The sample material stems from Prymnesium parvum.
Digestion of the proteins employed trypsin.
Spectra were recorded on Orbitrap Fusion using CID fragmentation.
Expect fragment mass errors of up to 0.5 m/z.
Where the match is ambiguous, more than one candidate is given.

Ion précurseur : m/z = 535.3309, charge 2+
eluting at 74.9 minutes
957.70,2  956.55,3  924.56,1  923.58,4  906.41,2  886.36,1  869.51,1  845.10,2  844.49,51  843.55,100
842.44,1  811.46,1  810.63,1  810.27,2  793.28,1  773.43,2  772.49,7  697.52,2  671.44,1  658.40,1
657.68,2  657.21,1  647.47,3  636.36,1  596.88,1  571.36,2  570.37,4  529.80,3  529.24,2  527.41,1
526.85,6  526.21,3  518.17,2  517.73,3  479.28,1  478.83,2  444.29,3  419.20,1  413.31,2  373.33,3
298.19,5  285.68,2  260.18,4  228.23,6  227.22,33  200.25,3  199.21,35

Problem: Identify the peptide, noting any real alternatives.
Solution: IIADNVALLK
Posterior probability: 99%
Other candidates: none in contention

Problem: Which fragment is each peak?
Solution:
mz,ion
260.18,y2
373.33,y3
444.29,y4
772.49,y7
843.55,y8
956.55,y9
478.83,y9^2+
227.22,b2
298.19,b3
923.58,b9
199.21,a2
773.43,y7 isotope
844.49,y8 isotope
924.56,b9 isotope
957.70,y9 isotope

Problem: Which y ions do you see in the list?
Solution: y2, y3, y4, y7, y8 and y9.